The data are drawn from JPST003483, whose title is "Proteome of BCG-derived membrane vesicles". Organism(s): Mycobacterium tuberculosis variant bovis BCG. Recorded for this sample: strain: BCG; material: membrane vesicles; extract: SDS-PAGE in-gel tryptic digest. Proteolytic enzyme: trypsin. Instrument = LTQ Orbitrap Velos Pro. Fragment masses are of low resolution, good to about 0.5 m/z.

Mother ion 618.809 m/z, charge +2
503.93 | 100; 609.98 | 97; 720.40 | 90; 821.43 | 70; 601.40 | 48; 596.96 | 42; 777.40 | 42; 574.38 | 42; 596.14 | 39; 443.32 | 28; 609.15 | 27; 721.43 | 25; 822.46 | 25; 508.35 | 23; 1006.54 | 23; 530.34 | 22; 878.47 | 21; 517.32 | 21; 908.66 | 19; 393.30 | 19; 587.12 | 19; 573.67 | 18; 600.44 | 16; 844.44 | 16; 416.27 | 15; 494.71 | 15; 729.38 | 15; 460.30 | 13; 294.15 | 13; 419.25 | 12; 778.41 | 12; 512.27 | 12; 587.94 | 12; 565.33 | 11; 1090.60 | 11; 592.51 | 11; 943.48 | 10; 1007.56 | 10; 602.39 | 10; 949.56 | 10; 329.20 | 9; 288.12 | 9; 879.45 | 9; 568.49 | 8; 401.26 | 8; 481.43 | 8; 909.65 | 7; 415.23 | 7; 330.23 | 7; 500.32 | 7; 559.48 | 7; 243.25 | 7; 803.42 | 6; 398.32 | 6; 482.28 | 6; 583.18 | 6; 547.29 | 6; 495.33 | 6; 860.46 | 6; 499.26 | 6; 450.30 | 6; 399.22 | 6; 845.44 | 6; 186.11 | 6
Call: TEK(cam)TPDDVFK
How sure: toss-up
Could also be: (cam)-TEKTPDDVFK (long shot); TE(cam)KTPDDVFK (long shot)
Too few site-determining ions to place the modification firmly.
Precursor neutral mass: 1235.603 Da
Labelled peaks for the first candidate:
- y2, 294.15
- y3, 393.30
- b3-H2O, 398.32
- b3, 416.27
- b4-H2O, 499.26
- b4-NH3, 500.32
- y8(2+), 503.93
- y4, 508.35
- b4, 517.32
- y9-H2O(2+), 559.48
- y9(2+), 568.49
- precursor-H2O(2+), 609.98
- y6, 720.40
- y6+i, 721.43
- b6, 729.38
- y7-H2O, 803.42
- y7, 821.43
- y7+i, 822.46
- b7, 844.44
- b7+i, 845.44
- b8, 943.48
- y8, 1006.54
- y8+i, 1007.56
- b9, 1090.60